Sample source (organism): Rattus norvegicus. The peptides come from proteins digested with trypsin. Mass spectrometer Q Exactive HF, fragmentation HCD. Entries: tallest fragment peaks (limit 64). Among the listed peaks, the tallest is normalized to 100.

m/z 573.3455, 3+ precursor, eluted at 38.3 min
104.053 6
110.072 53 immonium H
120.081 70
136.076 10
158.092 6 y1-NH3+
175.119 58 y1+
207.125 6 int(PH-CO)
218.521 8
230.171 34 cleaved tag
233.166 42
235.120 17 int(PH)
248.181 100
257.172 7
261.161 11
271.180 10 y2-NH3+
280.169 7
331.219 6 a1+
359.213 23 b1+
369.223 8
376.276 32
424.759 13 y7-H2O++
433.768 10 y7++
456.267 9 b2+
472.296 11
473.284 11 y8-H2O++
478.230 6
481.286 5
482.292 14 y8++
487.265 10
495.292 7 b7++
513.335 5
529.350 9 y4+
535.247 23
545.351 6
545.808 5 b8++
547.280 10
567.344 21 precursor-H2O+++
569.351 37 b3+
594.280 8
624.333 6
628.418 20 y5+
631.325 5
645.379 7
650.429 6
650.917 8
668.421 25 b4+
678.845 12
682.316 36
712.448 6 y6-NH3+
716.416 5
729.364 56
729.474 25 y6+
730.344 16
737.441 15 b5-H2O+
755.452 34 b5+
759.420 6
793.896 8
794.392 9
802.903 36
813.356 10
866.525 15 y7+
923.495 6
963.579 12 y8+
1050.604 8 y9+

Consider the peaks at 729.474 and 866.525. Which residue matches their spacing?
The gap comes to 137.051. The residue that fits is histidine (H), residue mass 137.059.

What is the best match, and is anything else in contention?
[TMT6plex]-EPIVSPHTVQLLR
Probability: 99%

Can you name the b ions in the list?
b1, b2, b3, b4, b5, b7 and b8.

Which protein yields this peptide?
Apoptotic chromatin condensation inducer in the nucleus (Acin1, E9PST5), residues 464 to 476.

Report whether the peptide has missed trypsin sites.
None.

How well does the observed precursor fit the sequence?
theoretical_mz=573.3436; error=+3.3 ppm.